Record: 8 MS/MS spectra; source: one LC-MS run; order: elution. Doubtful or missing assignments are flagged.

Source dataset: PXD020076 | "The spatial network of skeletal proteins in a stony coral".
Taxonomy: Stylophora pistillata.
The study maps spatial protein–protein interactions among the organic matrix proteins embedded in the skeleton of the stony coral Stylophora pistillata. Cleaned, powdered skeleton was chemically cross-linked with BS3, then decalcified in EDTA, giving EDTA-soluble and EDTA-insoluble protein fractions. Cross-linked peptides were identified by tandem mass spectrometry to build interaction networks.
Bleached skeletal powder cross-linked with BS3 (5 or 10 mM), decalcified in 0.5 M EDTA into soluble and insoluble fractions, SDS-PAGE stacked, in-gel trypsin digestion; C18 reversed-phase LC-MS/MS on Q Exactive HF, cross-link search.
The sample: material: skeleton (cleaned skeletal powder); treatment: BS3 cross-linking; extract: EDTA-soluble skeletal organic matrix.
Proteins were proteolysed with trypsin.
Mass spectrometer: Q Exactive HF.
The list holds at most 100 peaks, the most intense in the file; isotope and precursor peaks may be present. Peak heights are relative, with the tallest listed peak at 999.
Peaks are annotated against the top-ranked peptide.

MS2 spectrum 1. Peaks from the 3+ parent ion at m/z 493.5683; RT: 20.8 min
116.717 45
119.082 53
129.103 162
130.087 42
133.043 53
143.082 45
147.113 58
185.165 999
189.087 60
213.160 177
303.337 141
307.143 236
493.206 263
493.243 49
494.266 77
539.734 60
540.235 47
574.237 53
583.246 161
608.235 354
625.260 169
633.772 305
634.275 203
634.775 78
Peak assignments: y1+ = 147.113, y2+ = 307.143, y5+ = 608.235, y9++ = 539.734, y10++ = 583.246, y11++ = 633.772, b2+ = 213.160, y1-H2O+ = 129.103, y1-NH3+ = 130.087, y11-NH3++ = 625.260, a2+ = 185.165, internal TS = 189.087, imm. C(cam) = 133.043, y9++ isotope = 540.235, y11++ isotope = 634.275, y11++ 2nd isotope = 634.775
Match: LVTSNNNKN[Deamidated]GEC[Carbamidomethyl]K - highly likely
Calculated mass: 1477.6831 Da
Share of listed intensity explained: 81%
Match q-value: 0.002
Observed mass: 1477.683 Da

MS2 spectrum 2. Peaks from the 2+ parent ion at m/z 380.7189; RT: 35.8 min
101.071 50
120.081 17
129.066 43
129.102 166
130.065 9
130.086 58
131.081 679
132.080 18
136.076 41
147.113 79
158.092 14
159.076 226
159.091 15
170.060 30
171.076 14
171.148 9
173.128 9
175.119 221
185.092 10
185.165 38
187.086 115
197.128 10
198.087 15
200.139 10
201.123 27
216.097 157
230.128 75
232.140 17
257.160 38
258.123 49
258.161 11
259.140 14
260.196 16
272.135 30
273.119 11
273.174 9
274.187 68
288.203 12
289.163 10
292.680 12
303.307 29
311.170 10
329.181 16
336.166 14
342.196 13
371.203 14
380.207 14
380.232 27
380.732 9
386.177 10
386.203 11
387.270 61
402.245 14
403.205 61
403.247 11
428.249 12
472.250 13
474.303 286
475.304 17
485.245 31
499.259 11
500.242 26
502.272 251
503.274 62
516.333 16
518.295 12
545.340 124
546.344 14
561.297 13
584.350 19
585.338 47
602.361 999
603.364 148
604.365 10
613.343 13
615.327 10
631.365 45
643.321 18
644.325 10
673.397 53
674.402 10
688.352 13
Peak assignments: y1+ = 175.119, y2+ = 274.187, y3+ = 387.270, y4+ = 474.303, y5+ = 545.340, y5++ = 273.174, y6+ = 602.361, y7+ = 673.397, b2+ = 159.076, b3+ = 216.097, y1-NH3+ = 158.092, y2-NH3+ = 257.160, y6-H2O+ = 584.350, y6-NH3+ = 585.338, y6-H2O++ = 292.680, b3-H2O+ = 198.087, a2+ = 131.081, internal AG-CO = 101.071, internal AG = 129.066, internal SL-CO = 173.128, internal SL = 201.123, internal GASL = 329.181, y2-NH3+ isotope = 258.161, y4+ isotope = 475.304, y5+ isotope = 546.344, y6+ isotope = 603.364, y6+ 2nd isotope = 604.365, y7+ isotope = 674.402
Match: SAGASLVR - almost certain
Calculated mass: 759.4239 Da
Share of listed intensity explained: 67%
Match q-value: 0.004
Observed mass: 759.423 Da

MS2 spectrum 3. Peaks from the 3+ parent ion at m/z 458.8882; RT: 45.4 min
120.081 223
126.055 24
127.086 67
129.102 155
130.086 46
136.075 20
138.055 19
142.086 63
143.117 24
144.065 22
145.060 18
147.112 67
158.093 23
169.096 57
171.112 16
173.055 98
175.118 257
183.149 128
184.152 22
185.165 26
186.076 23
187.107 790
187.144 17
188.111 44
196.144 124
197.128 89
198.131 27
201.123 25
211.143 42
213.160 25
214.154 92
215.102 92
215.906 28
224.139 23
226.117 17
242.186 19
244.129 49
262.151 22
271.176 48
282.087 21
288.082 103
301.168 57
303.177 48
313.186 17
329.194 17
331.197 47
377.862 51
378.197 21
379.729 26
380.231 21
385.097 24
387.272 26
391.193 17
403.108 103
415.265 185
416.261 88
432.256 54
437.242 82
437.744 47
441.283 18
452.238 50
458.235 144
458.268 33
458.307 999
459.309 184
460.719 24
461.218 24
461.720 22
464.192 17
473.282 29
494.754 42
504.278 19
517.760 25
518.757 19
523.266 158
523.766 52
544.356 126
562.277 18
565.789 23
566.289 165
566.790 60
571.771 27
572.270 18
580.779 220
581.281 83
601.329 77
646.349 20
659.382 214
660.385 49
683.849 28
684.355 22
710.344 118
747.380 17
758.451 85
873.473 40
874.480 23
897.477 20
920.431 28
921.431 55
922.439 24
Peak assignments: y1+ = 175.118, y2+ = 303.177, y3+ = 416.261, y4+ = 544.356, y5+ = 659.382, y6+ = 758.451, y6++ = 379.729, y7+ = 873.473, y7++ = 437.242, y8++ = 494.754, y9++ = 523.266, y10++ = 580.779, b2+ = 215.102, y1-NH3+ = 158.093, y10-H2O++ = 571.771, a2+ = 187.107, internal N[Deamidated]G-CO = 145.060, internal N[Deamidated]G = 173.055, internal KL = 242.186, internal DK = 244.129, internal N[Deamidated]GN[Deamidated] = 288.082, internal N[Deamidated]GN[Deamidated]D = 403.108, a2+ isotope = 188.111, y6++ isotope = 380.231, y7++ isotope = 437.744, y9++ isotope = 523.766, y10-H2O++ isotope = 572.270, y10++ isotope = 581.281, y5+ isotope = 660.385, y7+ isotope = 874.480
Match: DVN[Deamidated]GN[Deamidated]DVDKLQR - almost certain
Calculated mass: 1373.6423 Da
Share of listed intensity explained: 41%
Observed mass: 1373.643 Da

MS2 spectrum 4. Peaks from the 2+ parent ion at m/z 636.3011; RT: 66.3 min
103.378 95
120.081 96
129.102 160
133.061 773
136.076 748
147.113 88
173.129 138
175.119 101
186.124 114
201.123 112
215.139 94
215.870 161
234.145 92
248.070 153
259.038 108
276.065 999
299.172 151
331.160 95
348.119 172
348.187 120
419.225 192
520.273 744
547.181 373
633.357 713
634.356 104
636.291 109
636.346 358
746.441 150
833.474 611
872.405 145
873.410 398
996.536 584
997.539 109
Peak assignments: y1+ = 147.113, y2+ = 234.145, y3+ = 348.187, y4+ = 419.225, y5+ = 520.273, y6+ = 633.357, y7+ = 746.441, y8+ = 833.474, y9+ = 996.536, b2+ = 276.065, y1-H2O+ = 129.102, y3-NH3+ = 331.160, a2+ = 248.070, internal SL-CO = 173.129, internal SL = 201.123, internal IT = 215.139, imm. Y = 136.076, y6+ isotope = 634.356, y9+ isotope = 997.539
Match: DC[Carbamidomethyl]YSLITANSK - almost certain
Calculated mass: 1270.5864 Da
Share of listed intensity explained: 66%
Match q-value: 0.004
Observed mass: 1270.588 Da

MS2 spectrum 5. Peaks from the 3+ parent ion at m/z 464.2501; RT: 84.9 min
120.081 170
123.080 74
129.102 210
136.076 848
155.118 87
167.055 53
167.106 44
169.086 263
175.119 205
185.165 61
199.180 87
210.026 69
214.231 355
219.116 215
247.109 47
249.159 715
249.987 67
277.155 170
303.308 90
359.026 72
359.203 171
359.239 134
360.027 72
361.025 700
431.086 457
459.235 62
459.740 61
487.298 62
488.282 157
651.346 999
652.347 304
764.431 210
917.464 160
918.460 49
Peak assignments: y1+ = 175.119, y3+ = 359.203, y4+ = 487.298, y8+ = 917.464, y8++ = 459.235, b2+ = 247.109, a2+ = 219.116, y8++ isotope = 459.740, y8+ isotope = 918.460
Match: M[Oxidation]VLISDDLKSPR picked at isotope +1 - about even
Observed mass: 1389.728 Da (M+1 peak)

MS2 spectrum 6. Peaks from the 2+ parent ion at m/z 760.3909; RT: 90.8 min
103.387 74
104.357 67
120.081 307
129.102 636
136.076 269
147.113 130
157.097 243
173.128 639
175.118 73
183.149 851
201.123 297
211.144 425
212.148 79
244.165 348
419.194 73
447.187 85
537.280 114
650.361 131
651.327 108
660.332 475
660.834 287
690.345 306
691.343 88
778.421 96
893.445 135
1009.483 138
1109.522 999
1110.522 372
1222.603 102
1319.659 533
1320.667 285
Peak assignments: y1+ = 175.118, y4+ = 537.280, y5+ = 650.361, y6+ = 778.421, y7+ = 893.445, y9+ = 1109.522, y10+ = 1222.603, y11+ = 1319.659, y11++ = 660.332, b2+ = 201.123, y11-H2O++ = 651.327, a2+ = 173.128, internal PI-CO = 183.149, internal PI = 211.144, imm. F = 120.081, internal PI isotope = 212.148, y11++ isotope = 660.834, y9+ isotope = 1110.522, y11+ isotope = 1320.667
Match: TVPITDDQLSQFR - more likely than not
Observed mass: 1518.767 Da

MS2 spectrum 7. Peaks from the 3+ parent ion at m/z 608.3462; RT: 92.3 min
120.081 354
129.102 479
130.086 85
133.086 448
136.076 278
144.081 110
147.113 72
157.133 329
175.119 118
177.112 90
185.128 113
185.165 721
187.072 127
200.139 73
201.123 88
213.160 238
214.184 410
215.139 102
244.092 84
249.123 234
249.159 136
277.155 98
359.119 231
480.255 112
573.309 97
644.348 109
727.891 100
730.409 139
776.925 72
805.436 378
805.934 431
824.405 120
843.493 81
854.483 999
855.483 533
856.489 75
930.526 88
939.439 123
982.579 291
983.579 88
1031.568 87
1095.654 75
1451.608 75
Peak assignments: y1+ = 175.119, y5+ = 573.309, y6+ = 644.348, y8+ = 854.483, y9+ = 982.579, y10+ = 1095.654, y14++ = 776.925, y15++ = 805.436, b2+ = 213.160, a2+ = 185.165, internal DEN = 359.119, y15++ isotope = 805.934, y8+ isotope = 855.483, y8+ 2nd isotope = 856.489, y9+ isotope = 983.579
Match: IVGVDENLKPLAGQVNR picked at isotope +1 - almost certain
Calculated mass: 1821.0108 Da
Share of listed intensity explained: 49%
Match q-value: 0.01
Observed mass: 1822.017 Da (M+1 peak)

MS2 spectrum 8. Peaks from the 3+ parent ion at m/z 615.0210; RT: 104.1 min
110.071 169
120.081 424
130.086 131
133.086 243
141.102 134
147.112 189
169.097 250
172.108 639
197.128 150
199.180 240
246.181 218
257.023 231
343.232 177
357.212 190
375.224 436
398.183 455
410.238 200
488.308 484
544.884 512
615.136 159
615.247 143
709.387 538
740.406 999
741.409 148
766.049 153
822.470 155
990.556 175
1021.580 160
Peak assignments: y1+ = 147.112, y2+ = 246.181, y3+ = 343.232, y6+ = 740.406, y9+ = 1021.580, b7+ = 709.387, b8+ = 822.470, b10+ = 990.556, y1-NH3+ = 130.086, internal PYH = 398.183, internal PVNV = 410.238, imm. H = 110.071, y6+ isotope = 741.409
Match: IPVNVAN[Deamidated]IPALPYHPVK - about even; else IPVN[Deamidated]VANIPALPYHPVK - less likely
Observed mass: 1842.041 Da